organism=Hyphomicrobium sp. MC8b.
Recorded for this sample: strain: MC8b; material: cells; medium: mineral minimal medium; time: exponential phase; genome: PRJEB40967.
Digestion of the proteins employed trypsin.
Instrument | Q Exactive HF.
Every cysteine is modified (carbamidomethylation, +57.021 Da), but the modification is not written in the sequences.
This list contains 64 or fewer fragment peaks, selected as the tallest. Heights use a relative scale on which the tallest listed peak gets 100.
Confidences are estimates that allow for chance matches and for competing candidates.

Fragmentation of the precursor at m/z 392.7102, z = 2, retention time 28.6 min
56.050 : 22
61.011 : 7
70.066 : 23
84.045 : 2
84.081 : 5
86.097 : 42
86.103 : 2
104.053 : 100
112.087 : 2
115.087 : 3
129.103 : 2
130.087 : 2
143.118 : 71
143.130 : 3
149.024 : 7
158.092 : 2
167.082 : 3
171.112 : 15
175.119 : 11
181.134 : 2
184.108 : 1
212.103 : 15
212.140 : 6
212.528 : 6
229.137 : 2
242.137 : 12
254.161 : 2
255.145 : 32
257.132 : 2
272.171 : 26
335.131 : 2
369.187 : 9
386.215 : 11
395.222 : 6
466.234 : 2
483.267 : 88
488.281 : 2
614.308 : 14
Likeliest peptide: GLMPNPR (confidence 99%)
PTMs: none | Chemical formula: C33H57N11O9S | Explained intensity: 85% | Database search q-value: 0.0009 | Neutral mass: 783.406 Da | Order not shown by the fragments: G1-L2
Interpreted peaks: 70.066: imm P, 86.097: imm L/I, 104.053: imm M, 112.087: imm R-NH3, 143.118: a2, 158.092: y1-NH3, 171.112: b2, 175.119: y1, 184.108: int(PN-CO), 212.103: int(PN), 242.137: y4++, 254.161: y2-H2O, 255.145: y2-NH3, 272.171: y2, 369.187: y3-NH3, 386.215: y3, 466.234: y4-NH3, 483.267: y4, 614.308: y5